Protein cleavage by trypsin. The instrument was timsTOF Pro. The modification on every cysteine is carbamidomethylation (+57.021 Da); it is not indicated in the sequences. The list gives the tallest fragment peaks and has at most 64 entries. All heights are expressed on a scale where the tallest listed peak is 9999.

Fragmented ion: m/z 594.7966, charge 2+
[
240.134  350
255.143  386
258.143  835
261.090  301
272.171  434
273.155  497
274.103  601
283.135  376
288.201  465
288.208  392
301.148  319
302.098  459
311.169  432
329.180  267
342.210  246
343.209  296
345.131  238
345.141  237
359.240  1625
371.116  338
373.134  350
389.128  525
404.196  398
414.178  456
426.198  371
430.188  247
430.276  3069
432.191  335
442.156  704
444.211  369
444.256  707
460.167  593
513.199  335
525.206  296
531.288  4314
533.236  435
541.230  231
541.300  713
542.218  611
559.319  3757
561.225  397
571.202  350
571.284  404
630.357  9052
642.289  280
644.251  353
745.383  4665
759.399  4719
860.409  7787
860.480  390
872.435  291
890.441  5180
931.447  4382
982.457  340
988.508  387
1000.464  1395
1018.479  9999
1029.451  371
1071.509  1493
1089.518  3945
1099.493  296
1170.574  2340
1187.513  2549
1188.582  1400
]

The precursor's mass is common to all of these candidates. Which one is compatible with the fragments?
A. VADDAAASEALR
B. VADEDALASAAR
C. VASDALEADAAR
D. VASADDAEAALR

Option D. b and y ions that find a matching peak: 4 for A, 2 for B, 6 for C and 13 for D.

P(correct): 0.99
Peak identities:
y10 1018.479
y6 630.357
y8 860.409
y7 745.383
y9 931.447
y11 1089.518
y5 559.319
y4 430.276
y3 359.240
y11-18 1071.509
p 1188.582
y10-18 1000.464
b3 258.143
internal-SAD 274.103
internal-SADD 389.128
y2 288.201
internal-ADD 302.098
b4-18 311.169
b5-18 426.198
b5 444.211
b3-18 240.134
internal-ADDA 373.134
b4 329.180
y3-17 342.210
internal-ASAD 345.141
Probable co-eluting peptide: GGSVMEVSTAPR (2+, m/z 595.79): y2 272.171, b4 301.148, y3 343.209, b5 432.191, y4 444.256, y5 531.288, y7 759.399, y8 890.441